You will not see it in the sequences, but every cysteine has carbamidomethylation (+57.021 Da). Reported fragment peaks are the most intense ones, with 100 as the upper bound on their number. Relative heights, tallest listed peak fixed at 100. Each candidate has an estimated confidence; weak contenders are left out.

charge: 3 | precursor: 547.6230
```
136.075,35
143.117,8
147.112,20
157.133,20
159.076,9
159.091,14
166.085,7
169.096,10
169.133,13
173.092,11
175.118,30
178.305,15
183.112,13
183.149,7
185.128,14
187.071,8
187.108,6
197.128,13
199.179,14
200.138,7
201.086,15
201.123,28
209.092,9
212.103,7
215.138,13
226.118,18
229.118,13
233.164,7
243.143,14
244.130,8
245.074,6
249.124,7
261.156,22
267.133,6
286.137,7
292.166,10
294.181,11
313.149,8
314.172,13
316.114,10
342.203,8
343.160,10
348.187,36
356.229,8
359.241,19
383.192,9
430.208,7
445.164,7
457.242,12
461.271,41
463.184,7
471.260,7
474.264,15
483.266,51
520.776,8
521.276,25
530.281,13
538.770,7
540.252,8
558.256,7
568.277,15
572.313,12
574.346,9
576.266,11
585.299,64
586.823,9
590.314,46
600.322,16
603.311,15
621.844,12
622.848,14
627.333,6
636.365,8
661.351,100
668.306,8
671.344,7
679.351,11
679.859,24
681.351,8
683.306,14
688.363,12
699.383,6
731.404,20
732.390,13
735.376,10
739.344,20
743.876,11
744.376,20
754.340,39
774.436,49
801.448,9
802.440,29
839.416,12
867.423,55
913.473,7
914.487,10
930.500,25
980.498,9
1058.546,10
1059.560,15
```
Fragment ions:
147.11: y1
261.16: y2
348.19: y3
461.27: y4
590.31: y5
661.35: y6
774.44: y7
292.17: b2
568.28: b4
683.31: b5
754.34: b6
867.42: b7
243.14: y2-18
244.13: y2-17
166.09: y3-17^2
314.17: int(LAE)
463.18: int(EFDA)
136.08: imm. Y
Interpretation: YKEFDALLAELSNK [very strong]
PTMs: none; Monoisotopic mass: 1639.8457 Da; Mass error: +0.9 ppm; Bonds covered: 11 of 13; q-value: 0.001; Observed mass: 1639.847 Da

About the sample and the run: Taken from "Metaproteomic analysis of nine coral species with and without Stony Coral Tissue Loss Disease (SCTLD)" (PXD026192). Sample conditions: organism: Dichocoenia stokesii; material: coral nubbin (tissue with skeleton). Protease used: trypsin. Tandem mass spectra were obtained on Orbitrap Fusion Lumos.